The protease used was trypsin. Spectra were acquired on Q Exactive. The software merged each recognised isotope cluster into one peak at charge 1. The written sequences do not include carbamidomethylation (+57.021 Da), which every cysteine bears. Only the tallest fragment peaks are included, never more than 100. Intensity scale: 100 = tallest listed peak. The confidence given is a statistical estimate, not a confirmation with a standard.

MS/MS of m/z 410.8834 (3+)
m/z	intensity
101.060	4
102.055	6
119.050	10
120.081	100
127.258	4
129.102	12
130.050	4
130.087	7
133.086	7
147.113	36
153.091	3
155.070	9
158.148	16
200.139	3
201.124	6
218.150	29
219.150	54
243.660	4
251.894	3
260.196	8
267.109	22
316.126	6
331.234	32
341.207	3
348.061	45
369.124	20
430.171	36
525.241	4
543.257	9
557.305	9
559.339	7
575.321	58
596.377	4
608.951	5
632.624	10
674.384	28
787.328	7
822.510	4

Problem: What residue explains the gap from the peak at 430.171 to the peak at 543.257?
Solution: Gap of 113.086 observed, consistent with residue mass 113.084 for leucine or isoleucine (L/I).

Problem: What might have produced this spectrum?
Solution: {"EHYLEDILAK": "near certain, 99%"}

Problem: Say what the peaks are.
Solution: 147.113: y1, 218.150: y2, 331.234: y3, 559.339: y5, 267.109: b2, 430.171: b3, 543.257: b4, 787.328: b6, 129.102: y1-H2O, 130.087: y1-NH3, 200.139: y2-H2O, 201.124: y2-NH3, 525.241: b4-H2O, 102.055: a1